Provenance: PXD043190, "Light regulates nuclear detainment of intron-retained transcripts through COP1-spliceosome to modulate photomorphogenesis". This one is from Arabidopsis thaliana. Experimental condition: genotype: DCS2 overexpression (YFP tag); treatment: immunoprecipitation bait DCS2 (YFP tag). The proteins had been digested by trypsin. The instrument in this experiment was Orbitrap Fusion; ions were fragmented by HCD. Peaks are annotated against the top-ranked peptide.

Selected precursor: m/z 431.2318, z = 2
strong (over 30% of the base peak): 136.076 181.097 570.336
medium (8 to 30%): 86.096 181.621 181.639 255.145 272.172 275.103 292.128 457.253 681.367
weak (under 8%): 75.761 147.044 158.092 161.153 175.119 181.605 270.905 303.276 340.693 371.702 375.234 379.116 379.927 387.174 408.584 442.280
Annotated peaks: y1 +R at 175.119, y2 +P at 272.172, y4 +AN at 457.253, y5 +L at 570.336, b2 +YQ at 292.128, y1-17 at 158.092, y2-17 at 255.145, y6-17 at 681.367, b2-17 at 275.103, imm L/I at 86.096, imm Y at 136.076
Matches:
- YQLANPR	0.95
Mods: none
Chemical formula: C38H60N12O11
Theoretical neutral mass: 860.4505 Da
Cleavages seen: 4 of 6
Taxon: Arabidopsis thaliana
Neutral mass: 860.449 Da
Order taken from the database: Y1-Q2, A4-N5